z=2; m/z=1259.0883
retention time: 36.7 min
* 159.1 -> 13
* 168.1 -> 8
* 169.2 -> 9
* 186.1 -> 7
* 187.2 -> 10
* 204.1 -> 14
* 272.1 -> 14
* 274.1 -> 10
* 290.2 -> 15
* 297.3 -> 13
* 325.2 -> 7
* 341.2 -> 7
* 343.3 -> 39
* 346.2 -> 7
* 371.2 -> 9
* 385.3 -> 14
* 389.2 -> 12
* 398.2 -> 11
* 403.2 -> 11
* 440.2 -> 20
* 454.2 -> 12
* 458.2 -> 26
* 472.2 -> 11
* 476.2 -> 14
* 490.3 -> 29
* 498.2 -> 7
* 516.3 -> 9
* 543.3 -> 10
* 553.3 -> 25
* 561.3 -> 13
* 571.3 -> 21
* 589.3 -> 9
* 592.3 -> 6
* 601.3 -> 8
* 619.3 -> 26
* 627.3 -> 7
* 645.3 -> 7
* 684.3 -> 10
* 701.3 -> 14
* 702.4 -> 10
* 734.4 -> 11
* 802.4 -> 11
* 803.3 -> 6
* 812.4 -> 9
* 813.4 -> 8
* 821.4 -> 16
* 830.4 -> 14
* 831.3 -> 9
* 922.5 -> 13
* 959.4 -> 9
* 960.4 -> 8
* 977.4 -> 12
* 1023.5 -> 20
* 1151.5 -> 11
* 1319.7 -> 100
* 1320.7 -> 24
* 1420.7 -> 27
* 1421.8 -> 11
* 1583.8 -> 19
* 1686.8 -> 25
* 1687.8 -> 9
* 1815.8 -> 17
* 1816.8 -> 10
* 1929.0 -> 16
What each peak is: {"1319.7": "y(12)", "343.3": "y(3)", "490.3": "y(4)", "1420.7": "y(13)", "458.2": "b(5)-H2O", "619.3": "y(5)", "1686.8": "y(15)", "1320.7": "y(12) iso1", "571.3": "b(6)-H2O", "1023.5": "y(9)", "1583.8": "y(14)", "1815.8": "y(16)", "821.4": "y(7)", "1929.0": "y(17)", "476.2": "b(5)", "561.3": "a(6)", "922.5": "y(8)", "159.1": "a(2)", "389.2": "b(4)", "734.4": "y(6)", "1151.5": "y(10)", "1421.8": "y(13) iso1", "472.2": "y(4)-H2O", "1816.8": "y(16) iso1", "684.3": "b(7)-H2O", "187.2": "b(2)", "702.4": "b(7)", "274.1": "b(3)", "169.2": "b(2)-H2O", "371.2": "b(4)-H2O", "1687.8": "y(15) iso1", "589.3": "b(6)", "601.3": "y(5)-H2O", "325.2": "y(3)-H2O"}
Rank 1: SVSDSILECYTPAQTTSDEFPVK
P(correct): 0.99
PTMs: none
Formula: C109H169N25O41S
Mass error: -0.3 ppm
Explained intensity: 65%
Backbone bonds with an ion: 18 of 22
Protein: Hepatocyte growth factor receptor (Met, P16056)
Protein's organism: Mus musculus
Neutral mass: 2516.162 Da
Residues the ladder does not order: S1-V2, P12-A13, P21-K23

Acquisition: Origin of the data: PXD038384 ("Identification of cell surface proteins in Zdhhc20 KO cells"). Sample source (organism): Mus musculus. Recorded for this sample: material: pancreatic cancer cells; genotype: wild type (parental); extract: cell surface biotinylation enrichment. The digesting enzyme was trypsin. Instrument: Orbitrap Fusion Lumos; fragmentation: HCD. Fragment masses are of low resolution, good to about 0.5 m/z.